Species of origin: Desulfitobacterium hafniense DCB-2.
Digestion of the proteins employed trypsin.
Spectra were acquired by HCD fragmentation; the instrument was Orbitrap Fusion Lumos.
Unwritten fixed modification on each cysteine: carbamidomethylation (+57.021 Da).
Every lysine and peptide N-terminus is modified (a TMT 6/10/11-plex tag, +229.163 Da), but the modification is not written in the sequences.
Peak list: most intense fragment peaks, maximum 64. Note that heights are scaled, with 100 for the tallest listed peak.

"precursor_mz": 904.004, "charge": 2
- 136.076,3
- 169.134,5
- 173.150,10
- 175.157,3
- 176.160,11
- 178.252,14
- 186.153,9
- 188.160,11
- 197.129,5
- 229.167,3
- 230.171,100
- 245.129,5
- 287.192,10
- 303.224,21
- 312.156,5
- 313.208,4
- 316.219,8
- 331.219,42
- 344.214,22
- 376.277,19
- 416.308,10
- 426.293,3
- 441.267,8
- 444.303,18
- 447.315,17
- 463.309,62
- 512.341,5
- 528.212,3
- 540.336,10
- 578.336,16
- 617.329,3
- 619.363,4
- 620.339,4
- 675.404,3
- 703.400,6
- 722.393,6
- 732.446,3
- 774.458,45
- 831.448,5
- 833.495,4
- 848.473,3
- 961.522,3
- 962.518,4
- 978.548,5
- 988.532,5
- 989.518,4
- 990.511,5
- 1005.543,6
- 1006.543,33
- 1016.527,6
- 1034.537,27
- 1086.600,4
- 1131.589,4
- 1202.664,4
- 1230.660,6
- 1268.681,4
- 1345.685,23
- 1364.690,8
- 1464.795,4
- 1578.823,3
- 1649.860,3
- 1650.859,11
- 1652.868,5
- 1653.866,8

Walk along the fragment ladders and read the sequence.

The precursor's neutral mass is 1805.993 Da, given m/z 904.004 and charge 2+.

y series, read from the C-terminus, beginning at water plus a proton (19.018):
y1 376.277: +357.259 = K(+229.16)
y2 447.315: +71.038 = A
y4 619.363: +172.048 = a gap that fits D + G (order open)
y5 732.446: +113.083 = L/I
y6 833.495: +101.049 = T
y8 1005.543: +172.048 = a gap that fits D + G (order open)
End of the y ladder to MH+: 801.46 = residues left unassigned

b fragments, read from the N-terminus, starting with one proton (1.007):
b1 344.214: +343.207 = N with the terminal +229.16
b2 441.267: +97.053 = P
b3 540.336: +99.069 = V
b4 703.400: +163.064 = Y

Between the cleavages of b 703.400 and y 1005.543, by the precursor mass: 99.07 = V

Sequence with mass gaps: NPVYV[gap 172.048]TL[gap 172.048]AK. Mass does not tell L from I, so L stands for either.

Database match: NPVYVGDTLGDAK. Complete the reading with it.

The gap of 172.048 is GD, calculated 172.048.
The gap of 172.048 is GD, calculated 172.048.
The whole peptide comes to 1805.993 Da, against 1805.993 measured.

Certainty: confident
Assignments: 136.08 = Imm-Y; 230.17 = intact tag; 316.22 = a1; 344.21 = b1; 376.28 = y1; 441.27 = b2; 447.32 = y2; 512.34 = a3; 540.34 = b3; 619.36 = y4; 675.40 = a4; 703.40 = b4; 732.45 = y5; 833.50 = y6; 1005.54 = y8; 1086.60 = y9-H2O